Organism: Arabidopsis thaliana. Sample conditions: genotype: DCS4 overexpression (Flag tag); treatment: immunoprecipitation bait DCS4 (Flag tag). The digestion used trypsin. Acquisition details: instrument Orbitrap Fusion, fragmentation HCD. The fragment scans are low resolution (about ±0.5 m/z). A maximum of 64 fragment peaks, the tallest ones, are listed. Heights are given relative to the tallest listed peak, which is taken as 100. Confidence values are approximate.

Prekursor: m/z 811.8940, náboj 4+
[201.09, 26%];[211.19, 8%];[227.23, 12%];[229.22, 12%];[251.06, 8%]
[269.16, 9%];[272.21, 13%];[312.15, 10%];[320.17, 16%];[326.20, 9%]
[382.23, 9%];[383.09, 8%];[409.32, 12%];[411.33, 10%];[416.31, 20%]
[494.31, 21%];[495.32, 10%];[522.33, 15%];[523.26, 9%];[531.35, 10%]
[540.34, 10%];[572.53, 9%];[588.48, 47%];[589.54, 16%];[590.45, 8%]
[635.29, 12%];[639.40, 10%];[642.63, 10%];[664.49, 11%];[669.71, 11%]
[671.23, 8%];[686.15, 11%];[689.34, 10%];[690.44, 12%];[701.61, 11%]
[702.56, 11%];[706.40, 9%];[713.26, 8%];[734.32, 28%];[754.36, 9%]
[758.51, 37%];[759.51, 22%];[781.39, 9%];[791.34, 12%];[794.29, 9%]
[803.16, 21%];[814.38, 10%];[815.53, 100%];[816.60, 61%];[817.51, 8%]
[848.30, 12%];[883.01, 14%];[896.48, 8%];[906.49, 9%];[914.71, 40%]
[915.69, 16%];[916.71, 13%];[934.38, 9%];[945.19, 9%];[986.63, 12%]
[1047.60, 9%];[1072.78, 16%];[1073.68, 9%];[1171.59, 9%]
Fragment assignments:
416.31 y3 +QIR
531.35 y4 +D
588.48 y5 +G
701.61 y6 +L
758.51 y7 +G
815.53 y8 +G
914.71 y9 +V
1072.78 y11 +SA
229.22 b2 +EV
540.34 b5 +DPV
639.40 b6 +V
1047.60 b9 +YNM
211.19 b2-H2O
326.20 b3-H2O
522.33 b5-H2O
589.54 y5 isotope
759.51 y7 isotope
816.60 y8 isotope
915.69 y9 isotope
1073.68 y11 isotope
Possible sequences:
1) EVDPVVYNMLHEDPGNISYSAVGGLGDQIR (confidence 90%)
Modified residues: none; Theoretical neutral mass: 3243.5506 Da; Error: -1.2 ppm; Matched intensity: 49%; Observed mass: 3243.547 Da; Stretches of unproven order: E1-V2, D3-V5, Y7-M9, L10-Y19, S20-A21, Q28-R30